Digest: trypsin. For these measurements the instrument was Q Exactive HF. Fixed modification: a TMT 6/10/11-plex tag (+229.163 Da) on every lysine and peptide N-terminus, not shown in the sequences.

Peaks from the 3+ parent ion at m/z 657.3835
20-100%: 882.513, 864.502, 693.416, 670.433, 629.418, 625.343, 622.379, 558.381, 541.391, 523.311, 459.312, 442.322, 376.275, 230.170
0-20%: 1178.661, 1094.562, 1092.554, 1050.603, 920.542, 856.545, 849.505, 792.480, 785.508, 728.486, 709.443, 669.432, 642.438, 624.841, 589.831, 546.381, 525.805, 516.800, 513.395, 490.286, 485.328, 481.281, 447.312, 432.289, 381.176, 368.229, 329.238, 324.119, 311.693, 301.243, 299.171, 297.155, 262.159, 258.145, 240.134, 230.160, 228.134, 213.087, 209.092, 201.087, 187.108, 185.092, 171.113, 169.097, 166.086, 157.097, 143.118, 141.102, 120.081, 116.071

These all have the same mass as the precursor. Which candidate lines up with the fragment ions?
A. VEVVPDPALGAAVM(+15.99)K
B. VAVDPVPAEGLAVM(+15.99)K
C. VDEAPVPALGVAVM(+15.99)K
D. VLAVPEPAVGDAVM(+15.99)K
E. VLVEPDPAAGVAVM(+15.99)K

E

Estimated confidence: 99%
What each peak is:
ion	m/z
y1	376.275
y2	523.311
y2++	262.159
y3	622.379
y3++	311.693
y4	693.416
y5	792.480
y6	849.505
y7	920.542
b1	329.238
b2	442.322
b3	541.391
b4	670.433
b6	882.513
b8	1050.603
b10	1178.661
y2-CH4SO	459.312
y2-CH4SO++	230.160
y3-CH4SO	558.381
y4-CH4SO	629.418
y5-CH4SO	728.486
y6-CH4SO	785.508
y7-CH4SO	856.545
b6-H2O	864.502
a1	301.243
a3	513.395
a4	642.438
int. PA-CO	141.102
int. VA-CO	143.118
int. GV	157.097
int. PA	169.097
int. VA	171.113
int. PD-CO	185.092
int. PD	213.087
int. AGV	228.134
int. PAA	240.134
int. PAAG	297.155
int. AAGV	299.171
int. PDPA	381.176
cleaved tag	230.170